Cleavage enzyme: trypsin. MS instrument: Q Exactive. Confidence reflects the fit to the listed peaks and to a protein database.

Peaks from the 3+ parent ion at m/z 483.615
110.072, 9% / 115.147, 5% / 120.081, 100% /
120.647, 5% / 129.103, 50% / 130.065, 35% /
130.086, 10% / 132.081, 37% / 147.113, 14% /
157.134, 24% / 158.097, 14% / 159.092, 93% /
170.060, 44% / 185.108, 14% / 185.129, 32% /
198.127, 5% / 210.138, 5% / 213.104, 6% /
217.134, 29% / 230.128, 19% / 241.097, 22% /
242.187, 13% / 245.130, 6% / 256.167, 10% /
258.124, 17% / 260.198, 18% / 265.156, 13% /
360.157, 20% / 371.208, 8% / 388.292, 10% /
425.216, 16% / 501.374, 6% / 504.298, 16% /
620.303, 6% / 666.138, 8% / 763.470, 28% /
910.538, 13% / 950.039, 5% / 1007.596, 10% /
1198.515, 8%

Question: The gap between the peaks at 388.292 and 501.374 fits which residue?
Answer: They sit 113.082 apart, and that matches leucine or isoleucine (L/I) (residue mass 113.084).

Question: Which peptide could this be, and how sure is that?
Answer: WALAPFDFLKLK
Estimated confidence: confident

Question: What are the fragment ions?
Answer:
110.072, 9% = ? / 115.147, 5% = ? / 120.081, 100% = immonium F /
120.647, 5% = ? / 129.103, 50% = y1-H2O / 130.065, 35% = ? /
130.086, 10% = y1-NH3 / 132.081, 37% = ? / 147.113, 14% = y1 /
157.134, 24% = int AL-CO / 158.097, 14% = ? / 159.092, 93% = immonium W /
170.060, 44% = ? / 185.108, 14% = ? / 185.129, 32% = int AL /
198.127, 5% = ? / 210.138, 5% = ? / 213.104, 6% = ? /
217.134, 29% = int PF-CO / 230.128, 19% = a2 / 241.097, 22% = ? /
242.187, 13% = y2-H2O / 245.130, 6% = int PF / 256.167, 10% = int ALA /
258.124, 17% = b2 / 260.198, 18% = y2 / 265.156, 13% = ? /
360.157, 20% = int PFD / 371.208, 8% = b3 / 388.292, 10% = y3 /
425.216, 16% = ? / 501.374, 6% = y4 / 504.298, 16% = y8²⁺ /
620.303, 6% = ? / 666.138, 8% = ? / 763.470, 28% = y6 /
910.538, 13% = y7 / 950.039, 5% = ? / 1007.596, 10% = y8 /
1198.515, 8% = ?

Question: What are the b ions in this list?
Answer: b2 and b3.

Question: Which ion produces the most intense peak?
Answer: The signal at m/z 120.081 corresponds to immonium F, namely the immonium ion of phenylalanine.

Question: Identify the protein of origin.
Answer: Trehalose-6-phosphate hydrolase (treA, P39795), residues 293 to 304.